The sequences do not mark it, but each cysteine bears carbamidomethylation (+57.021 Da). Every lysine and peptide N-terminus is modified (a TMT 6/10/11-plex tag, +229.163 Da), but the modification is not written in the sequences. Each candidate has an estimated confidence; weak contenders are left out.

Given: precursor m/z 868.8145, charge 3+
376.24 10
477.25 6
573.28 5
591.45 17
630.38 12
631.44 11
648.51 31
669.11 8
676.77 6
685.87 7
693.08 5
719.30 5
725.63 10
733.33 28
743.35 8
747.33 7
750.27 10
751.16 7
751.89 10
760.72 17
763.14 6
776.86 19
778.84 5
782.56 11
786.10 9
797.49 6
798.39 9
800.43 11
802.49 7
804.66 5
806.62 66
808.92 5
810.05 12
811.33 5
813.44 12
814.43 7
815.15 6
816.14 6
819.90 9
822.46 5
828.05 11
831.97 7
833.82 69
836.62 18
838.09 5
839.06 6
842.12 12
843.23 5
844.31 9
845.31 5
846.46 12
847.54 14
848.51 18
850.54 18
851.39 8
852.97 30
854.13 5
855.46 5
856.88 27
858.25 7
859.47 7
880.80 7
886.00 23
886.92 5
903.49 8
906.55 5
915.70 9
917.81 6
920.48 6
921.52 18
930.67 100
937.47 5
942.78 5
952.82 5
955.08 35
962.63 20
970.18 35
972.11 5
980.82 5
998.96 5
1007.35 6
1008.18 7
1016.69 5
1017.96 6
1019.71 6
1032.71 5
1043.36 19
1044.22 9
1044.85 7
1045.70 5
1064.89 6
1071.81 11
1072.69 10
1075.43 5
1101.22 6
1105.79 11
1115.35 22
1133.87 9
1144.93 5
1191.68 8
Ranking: {"TSNFALVGSYTLSLSSVGNTK": "90%"}
Modifications: only the fixed ones
Chemical formula: C110[13C]8H192N26[15N]2O37
Calculated mass: 2603.4212 Da
Explained intensity: 25%
Backbone bonds with an ion: 9 of 20
Protein match: Anillin (ANLN, Q9NQW6)
Residues: 936-956
Neutral mass: 2603.422 Da
Order not fixed by the main ion series: T1-V7, S9-S13, S16-V17
Fragment matches: 376.24: y1; 477.25: y2; 591.45: y3; 630.38: y4-H2O; 648.51: y4; 750.27: y12^2 or b5; 786.10: b13^2; 833.82: b14-H2O^2; 846.46: b6-NH3; 886.00: b15^2; 921.52: y7; 962.63: b7; 970.18: b17-H2O^2; 1016.69: y8-H2O; 1019.71: b8; 1115.35: b20^2

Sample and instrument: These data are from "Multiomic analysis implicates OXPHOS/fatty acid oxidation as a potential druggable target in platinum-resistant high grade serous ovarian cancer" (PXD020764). Sample from Homo sapiens. Cell lysates digested, acetyl-lysine peptides enriched with an antibody, TMT-10plex labelled with a pooled bridge channel, analysed by LC-MS/MS on an Orbitrap Fusion. Digestion of the proteins employed trypsin. Spectra from Orbitrap Fusion, fragmentation method CID. The fragment scans are low resolution (about ±0.5 m/z).